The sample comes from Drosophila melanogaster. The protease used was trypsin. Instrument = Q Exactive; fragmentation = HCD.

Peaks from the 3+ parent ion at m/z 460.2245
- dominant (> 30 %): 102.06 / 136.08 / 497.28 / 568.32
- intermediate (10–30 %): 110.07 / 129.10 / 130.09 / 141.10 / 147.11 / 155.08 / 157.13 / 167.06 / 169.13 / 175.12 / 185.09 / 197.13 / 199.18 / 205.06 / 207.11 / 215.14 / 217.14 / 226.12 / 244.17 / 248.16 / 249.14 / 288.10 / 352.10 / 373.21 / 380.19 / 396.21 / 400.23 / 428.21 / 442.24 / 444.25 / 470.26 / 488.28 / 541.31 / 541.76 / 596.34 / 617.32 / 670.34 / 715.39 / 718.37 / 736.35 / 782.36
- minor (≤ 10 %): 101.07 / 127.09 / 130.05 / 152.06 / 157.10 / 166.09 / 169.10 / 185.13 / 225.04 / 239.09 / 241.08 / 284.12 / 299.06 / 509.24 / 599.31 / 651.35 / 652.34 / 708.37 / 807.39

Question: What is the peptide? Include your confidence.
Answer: APGAPGEEEVGHTK
Probability correct: 99%

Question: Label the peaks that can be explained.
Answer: 102.06 immonium E; 110.07 immonium H; 129.10 y1-H2O; 130.09 y1-NH3; 141.10 a2; 147.11 y1; 169.10 b2; 226.12 b3; 248.16 y2; 442.24 y4; 541.31 y5; 541.76 y10²⁺; 652.34 y6-H2O; 782.36 y7-NH3

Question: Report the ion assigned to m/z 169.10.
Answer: That peak, m/z 169.10, is b2: the first 2 residues (AP), charge 1+.